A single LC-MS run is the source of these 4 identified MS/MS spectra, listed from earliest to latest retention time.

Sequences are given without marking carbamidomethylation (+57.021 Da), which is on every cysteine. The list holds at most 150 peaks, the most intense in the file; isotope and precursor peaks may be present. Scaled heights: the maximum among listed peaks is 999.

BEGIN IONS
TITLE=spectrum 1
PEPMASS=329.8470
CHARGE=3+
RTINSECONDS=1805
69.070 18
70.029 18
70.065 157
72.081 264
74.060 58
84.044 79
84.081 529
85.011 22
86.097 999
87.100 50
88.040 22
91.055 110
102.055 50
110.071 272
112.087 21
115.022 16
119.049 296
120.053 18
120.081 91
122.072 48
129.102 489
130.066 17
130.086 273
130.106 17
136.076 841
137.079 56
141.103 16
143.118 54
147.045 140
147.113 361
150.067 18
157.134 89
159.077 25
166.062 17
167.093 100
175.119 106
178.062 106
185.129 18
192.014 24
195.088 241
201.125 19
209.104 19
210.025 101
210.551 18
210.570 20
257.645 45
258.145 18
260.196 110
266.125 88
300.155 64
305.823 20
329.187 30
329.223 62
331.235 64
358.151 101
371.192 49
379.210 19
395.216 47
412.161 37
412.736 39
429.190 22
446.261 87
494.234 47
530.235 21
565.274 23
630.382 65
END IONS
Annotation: 74.060 y1²⁺ | 84.081 imm. K-NH3 | 86.097 imm. L/I | 87.100 imm. L/I iso1 | 88.040 imm. D | 110.071 imm. H | 129.102 y1-H2O | 130.086 y1-NH3 | 130.106 y1-H2O iso1 | 136.076 imm. Y | 137.079 imm. Y iso1 | 147.113 y1 | 157.134 internal AL-CO | 167.093 internal GH-CO | 185.129 internal AL | 195.088 internal GH | 209.104 internal HA | 260.196 y2 | 266.125 internal GHA | 300.155 internal ALD | 358.151 b3 | 371.192 internal ALDA | 379.210 internal GHAL | 412.736 y8²⁺ | 429.190 b4 | 446.261 y4 | 630.382 y6
Ranking:
1. YGHALDALK (prob. 99%)

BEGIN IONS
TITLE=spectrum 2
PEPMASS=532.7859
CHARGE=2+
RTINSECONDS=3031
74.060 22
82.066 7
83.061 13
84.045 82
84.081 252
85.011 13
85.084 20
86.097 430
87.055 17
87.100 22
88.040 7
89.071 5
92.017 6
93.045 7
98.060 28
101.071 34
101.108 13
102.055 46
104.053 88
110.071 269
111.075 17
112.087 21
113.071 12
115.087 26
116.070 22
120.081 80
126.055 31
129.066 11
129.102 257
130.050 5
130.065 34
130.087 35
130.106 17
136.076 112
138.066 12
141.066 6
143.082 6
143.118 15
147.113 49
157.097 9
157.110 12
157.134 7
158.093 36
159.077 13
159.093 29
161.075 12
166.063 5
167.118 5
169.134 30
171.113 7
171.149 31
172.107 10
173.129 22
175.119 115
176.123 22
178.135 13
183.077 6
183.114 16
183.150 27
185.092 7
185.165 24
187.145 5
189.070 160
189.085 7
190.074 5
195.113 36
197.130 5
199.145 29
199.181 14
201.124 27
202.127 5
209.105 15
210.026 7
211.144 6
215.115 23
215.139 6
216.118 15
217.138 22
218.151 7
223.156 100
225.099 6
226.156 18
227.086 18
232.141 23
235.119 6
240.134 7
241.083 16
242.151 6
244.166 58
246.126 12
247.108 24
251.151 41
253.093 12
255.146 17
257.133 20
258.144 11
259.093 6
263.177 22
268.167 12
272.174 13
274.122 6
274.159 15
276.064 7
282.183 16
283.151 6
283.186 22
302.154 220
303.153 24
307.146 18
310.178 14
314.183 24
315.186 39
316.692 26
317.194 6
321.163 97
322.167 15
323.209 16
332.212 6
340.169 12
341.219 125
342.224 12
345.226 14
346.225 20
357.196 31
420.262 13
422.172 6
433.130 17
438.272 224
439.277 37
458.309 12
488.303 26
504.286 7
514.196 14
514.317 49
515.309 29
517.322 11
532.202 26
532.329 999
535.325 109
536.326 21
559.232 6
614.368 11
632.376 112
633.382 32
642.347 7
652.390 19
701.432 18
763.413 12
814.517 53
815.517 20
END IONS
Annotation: 84.081 imm. K-NH3 | 85.084 imm. K-NH3 iso1 | 86.097 imm. L/I | 87.100 imm. L/I iso1 | 101.108 imm. K | 104.053 imm. M | 129.102 y1-H2O | 130.087 y1-NH3 | 147.113 y1 | 161.075 a2 | 189.070 b2 | 190.074 b2 iso1 | 226.156 y2-H2O | 244.166 y2 | 268.167 y5²⁺ | 274.159 a3 | 302.154 b3 | 316.692 y6²⁺ | 317.194 y6²⁺ iso1 | 323.209 y3-H2O | 341.219 y3 | 342.224 y3 iso1 | 420.262 y4-H2O | 438.272 y4 | 439.277 y4 iso1 | 535.325 y5 | 536.326 y5 iso1 | 632.376 y6 | 633.382 y6 iso1 | 763.413 y7
Ranking:
1. MGLMPPPPPK (prob. 99%)

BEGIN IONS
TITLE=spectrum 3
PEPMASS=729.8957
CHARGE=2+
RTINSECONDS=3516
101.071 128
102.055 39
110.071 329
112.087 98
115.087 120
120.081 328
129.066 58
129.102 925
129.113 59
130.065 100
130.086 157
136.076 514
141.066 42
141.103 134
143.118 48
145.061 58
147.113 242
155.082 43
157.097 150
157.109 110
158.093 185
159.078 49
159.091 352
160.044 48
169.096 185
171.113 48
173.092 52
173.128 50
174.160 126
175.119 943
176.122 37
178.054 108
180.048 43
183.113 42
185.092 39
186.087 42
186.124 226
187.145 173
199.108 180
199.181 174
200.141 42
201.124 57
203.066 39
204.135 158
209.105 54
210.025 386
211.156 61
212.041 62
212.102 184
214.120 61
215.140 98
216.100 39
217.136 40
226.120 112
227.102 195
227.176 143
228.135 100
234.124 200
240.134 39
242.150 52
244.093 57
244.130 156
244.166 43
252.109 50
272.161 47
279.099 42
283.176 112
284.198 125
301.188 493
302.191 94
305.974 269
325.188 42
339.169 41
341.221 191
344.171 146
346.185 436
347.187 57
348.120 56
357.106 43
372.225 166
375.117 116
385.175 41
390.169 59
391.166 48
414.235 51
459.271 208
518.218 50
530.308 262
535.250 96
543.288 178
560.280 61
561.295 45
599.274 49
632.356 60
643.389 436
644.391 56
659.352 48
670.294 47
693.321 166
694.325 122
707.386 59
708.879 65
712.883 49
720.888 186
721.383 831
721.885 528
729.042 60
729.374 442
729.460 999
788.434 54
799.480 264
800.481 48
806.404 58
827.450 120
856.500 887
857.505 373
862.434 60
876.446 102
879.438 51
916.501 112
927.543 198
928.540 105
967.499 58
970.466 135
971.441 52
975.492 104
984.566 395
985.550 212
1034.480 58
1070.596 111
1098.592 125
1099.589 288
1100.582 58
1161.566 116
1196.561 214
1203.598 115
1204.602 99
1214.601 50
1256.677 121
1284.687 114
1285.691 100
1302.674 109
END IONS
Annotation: 101.071 imm. Q | 102.055 imm. E | 112.087 imm. R-NH3 | 129.113 a1 | 157.109 y1-H2O | 158.093 y1-NH3 | 159.091 imm. W | 175.119 y1 | 176.122 y1 iso1 | 228.135 internal GVA | 272.161 internal ASL | 344.171 y2-NH3 | 543.288 b5 | 632.356 y5 | 720.888 prec-H2O²⁺ | 721.383 prec-NH3²⁺ | 721.885 prec-NH3²⁺ iso1 | 788.434 y7 | 827.450 b8 | 916.501 y8 | 967.499 b10-H2O | 1070.596 a11 | 1098.592 b11 | 1203.598 y11 | 1204.602 y11 iso1 | 1256.677 a12 | 1284.687 b12 | 1285.691 b12 iso1 | 1302.674 y12
Ranking:
1. RVSAEQGVASLWR (prob. 99%)

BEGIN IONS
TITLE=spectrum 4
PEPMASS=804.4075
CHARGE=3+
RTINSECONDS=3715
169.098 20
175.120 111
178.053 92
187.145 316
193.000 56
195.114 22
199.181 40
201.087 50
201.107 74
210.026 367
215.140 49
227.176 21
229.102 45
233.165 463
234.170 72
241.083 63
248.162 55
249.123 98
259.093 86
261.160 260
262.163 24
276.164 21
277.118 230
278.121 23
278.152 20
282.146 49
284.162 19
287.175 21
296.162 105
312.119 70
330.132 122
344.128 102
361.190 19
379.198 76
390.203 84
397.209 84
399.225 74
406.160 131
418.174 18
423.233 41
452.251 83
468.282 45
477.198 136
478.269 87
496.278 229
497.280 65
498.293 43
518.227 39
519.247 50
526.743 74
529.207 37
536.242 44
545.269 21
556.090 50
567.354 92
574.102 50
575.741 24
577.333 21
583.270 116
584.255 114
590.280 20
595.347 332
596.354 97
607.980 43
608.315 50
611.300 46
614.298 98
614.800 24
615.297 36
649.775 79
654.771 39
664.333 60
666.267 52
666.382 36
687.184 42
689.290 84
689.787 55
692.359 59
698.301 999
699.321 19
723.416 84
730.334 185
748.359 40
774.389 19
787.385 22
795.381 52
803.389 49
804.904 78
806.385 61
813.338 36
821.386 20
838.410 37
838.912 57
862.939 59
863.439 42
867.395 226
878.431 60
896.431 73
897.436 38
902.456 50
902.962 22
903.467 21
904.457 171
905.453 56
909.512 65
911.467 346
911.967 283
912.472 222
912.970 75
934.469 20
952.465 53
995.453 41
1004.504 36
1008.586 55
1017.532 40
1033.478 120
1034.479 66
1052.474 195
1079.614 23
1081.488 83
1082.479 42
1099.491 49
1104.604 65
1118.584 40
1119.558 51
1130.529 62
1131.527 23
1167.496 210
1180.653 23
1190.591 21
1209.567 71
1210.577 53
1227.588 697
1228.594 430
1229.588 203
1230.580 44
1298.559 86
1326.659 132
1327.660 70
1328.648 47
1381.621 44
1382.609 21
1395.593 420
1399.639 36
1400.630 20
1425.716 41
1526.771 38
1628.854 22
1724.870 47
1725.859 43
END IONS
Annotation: 233.165 a2 | 234.170 a2 iso1 | 261.160 b2 | 262.163 b2 iso1 | 278.152 internal PPT-H2O | 296.162 internal PPT | 312.119 internal EEA-H2O | 330.132 internal EEA | 361.190 internal TMK | 390.203 b3 | 397.209 internal PPTT | 399.225 internal PTTV | 406.160 internal FEE | 477.198 internal FEEA | 496.278 internal PPTTV | 497.280 internal PPTTV iso1 | 498.293 internal PTTVV | 518.227 y4-H2O | 519.247 b4 | 536.242 y4 | 590.280 b5 | 595.347 internal PPTTVV | 596.354 internal PPTTVV iso1 | 614.298 y10²⁺ | 614.800 y10²⁺ iso1 | 664.333 y5 | 692.359 internal PPHTMK | 795.381 y6 | 862.939 y15²⁺ | 863.439 y15²⁺ iso1 | 896.431 y7 | 897.436 y7 iso1 | 902.456 y16-H2O²⁺ | 902.962 y16-H2O²⁺ iso1 | 903.467 y16-H2O²⁺ iso2 | 911.467 y16²⁺ | 911.967 y16²⁺ iso1 | 912.472 y16²⁺ iso2 | 912.970 y16²⁺ iso3 | 1033.478 y8 | 1034.479 y8 iso1 | 1130.529 y9 | 1131.527 y9 iso1 | 1209.567 y10-H2O | 1210.577 y10-H2O iso1 | 1227.588 y10 | 1228.594 y10 iso1 | 1229.588 y10 iso2 | 1230.580 y10 iso3 | 1326.659 y11 | 1327.660 y11 iso1 | 1425.716 y12 | 1526.771 y13 | 1724.870 y15 | 1725.859 y15 iso1
Ranking:
1. IFEEAPPTTVVPPHTMKEMEK (prob. 99%)
Probably mixed in: TIPMDGQHFCFTR/2 at m/z 805.37, with 175.120 y1 | 215.140 b2 | 276.164 y2 | 423.233 y3 | 583.270 y4 | 730.334 y5 | 867.395 y6 | 995.453 y7 | 1052.474 y8 | 1167.496 y9 | 1395.593 y11

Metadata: Derived from Toxoplasma gondii RH. The sample: strain: RH; material: tachyzoites (purified from human foreskin fibroblasts); treatment: biotin 160 µM; time: 18 h; medium: D10 medium on human foreskin fibroblasts; extract: streptavidin pull-down of biotinylated proteins, on-bead trypsin digest. The sample was digested using trypsin. The instrument in this experiment was Q Exactive.